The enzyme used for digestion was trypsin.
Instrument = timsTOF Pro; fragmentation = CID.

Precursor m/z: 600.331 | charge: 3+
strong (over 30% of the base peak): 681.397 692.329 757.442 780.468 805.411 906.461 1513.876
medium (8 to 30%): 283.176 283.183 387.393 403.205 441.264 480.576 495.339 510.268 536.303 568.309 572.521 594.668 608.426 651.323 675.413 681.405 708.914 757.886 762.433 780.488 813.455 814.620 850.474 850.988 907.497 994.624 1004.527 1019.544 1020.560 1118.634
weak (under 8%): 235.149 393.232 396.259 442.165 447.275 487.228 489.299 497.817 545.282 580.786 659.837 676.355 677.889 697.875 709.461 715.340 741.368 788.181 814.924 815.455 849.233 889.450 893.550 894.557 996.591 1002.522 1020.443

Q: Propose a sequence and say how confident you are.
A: VGEPGKIVITIDNQTSK - 99%

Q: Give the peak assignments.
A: 283.176 = internal PGK; 403.205 = y7^2; 447.275 = b9^2; 489.299 = b10-NH3^2; 510.268 = y9^2; 568.309 = b6; 594.668 = parent-NH3^3; 681.397 = b7; 692.329 = y6; 708.914 = y13^2; 757.442 = y14^2; 780.468 = b8; 805.411 = y7; 813.455 = y15-NH3^2; 850.474 = y16^2; 889.450 = y8-NH3; 893.550 = b9; 894.557 = b9 iso1; 906.461 = y8; 1002.522 = y9-NH3; 1019.544 = y9; 1118.634 = y10; 1513.876 = y14

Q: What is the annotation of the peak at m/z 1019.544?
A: m/z 1019.544 is assigned as y9, that is, the last 9 residues (ITIDNQTSK), charge 1+.